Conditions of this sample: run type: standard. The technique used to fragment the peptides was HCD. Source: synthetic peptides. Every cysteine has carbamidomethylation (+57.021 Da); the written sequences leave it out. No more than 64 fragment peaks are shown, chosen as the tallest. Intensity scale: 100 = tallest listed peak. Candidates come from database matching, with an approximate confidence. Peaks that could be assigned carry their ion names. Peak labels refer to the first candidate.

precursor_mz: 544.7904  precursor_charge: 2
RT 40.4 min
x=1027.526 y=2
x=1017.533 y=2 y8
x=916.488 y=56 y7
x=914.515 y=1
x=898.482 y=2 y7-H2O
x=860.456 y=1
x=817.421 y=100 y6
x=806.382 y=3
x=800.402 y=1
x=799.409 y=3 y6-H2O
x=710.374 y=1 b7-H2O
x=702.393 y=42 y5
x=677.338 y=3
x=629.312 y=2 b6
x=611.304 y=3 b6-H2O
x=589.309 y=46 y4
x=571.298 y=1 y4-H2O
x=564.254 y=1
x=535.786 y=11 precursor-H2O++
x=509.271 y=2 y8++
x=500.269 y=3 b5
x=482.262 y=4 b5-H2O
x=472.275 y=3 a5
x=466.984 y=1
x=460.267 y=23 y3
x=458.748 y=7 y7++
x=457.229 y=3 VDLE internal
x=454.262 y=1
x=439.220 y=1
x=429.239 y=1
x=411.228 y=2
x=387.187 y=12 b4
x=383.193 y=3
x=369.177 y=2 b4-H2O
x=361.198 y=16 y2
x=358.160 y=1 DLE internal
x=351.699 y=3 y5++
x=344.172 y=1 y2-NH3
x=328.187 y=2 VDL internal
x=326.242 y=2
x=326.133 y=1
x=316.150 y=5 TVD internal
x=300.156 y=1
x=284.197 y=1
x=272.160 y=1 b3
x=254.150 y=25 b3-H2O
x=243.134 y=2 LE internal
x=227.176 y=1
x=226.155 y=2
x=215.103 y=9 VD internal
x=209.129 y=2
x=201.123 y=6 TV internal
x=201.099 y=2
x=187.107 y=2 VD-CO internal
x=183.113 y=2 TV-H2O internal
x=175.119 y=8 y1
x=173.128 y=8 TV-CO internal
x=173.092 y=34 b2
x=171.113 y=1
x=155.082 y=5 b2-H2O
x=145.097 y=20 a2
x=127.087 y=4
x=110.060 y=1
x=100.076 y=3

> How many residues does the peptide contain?
Residue count: 9.

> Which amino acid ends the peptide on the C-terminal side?
The residue is arginine (R).

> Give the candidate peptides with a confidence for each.
ATVDLEVWR - 0.99

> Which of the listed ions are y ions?
y1, y2, y3, y4, y5, y6, y7 and y8.